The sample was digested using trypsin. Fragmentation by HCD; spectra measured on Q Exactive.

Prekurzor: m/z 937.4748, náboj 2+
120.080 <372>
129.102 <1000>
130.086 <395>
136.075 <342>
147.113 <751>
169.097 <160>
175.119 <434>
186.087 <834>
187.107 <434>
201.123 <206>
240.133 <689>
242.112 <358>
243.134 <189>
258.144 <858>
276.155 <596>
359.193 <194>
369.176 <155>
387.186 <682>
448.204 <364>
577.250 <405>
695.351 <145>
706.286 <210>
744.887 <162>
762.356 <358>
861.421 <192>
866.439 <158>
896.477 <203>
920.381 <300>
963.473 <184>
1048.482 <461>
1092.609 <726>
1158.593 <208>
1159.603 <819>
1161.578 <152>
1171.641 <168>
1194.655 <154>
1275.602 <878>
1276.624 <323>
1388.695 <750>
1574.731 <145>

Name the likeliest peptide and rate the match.
GSLEVLNLKDVEEGDEK (0.99)

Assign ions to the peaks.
[(129.102, "y(1)-H2O"), (1275.602, "y(11)"), (258.144, "b(3)"), (147.113, "y(1)"), (1388.695, "y(12)"), (240.133, "b(3)-H2O"), (387.186, "b(4)"), (276.155, "y(2)"), (1048.482, "y(9)"), (577.250, "y(5)"), (130.086, "y(1)-NH3"), (448.204, "y(4)"), (920.381, "y(8)"), (706.286, "y(6)"), (201.123, "int(SL)"), (359.193, "a(4)"), (243.134, "int(LE)"), (369.176, "b(4)-H2O"), (1161.578, "y(10)")]